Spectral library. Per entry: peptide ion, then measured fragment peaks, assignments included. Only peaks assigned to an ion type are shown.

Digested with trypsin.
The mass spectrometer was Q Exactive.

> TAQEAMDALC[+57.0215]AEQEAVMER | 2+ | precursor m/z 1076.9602
155.080 11 b2-H2O
173.090 14 b2
175.118 43 y1
200.101 13 AQ internal
258.106 47 QE internal
284.122 16 b3-NH3
301.149 18 b3
329.141 28 AQE internal
435.199 87 y3
534.268 23 y4
605.303 52 y5
991.447 53 y8
1062.488 67 y9
1222.515 100 y10
1335.601 73 y11
1336.595 81 y11 iso1
1406.632 81 y12
1521.658 82 y13
1652.702 21 y14
1723.747 25 y15
Posterior probability: 90%

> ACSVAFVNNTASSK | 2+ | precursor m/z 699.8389
159.112 32 SV-CO internal
171.112 7 VA internal
175.053 27 b2
187.107 10 SV internal
219.112 11 AF internal
229.093 10 NN internal
234.145 6 y2
244.074 48 b3-H2O
258.143 7 SVA internal
262.085 34 b3
318.179 7 VAF internal
321.175 27 y3
333.157 11 a4
343.143 51 b4-H2O
361.152 28 b4
392.212 17 y4
404.194 7 a5
414.180 8 b5-H2O
432.190 6 b5
493.260 18 y5
607.303 21 y6
704.315 16 y7-NH3
721.344 82 y7
820.410 69 y8
967.478 100 y9
1038.517 86 y10
Posterior probability: 99%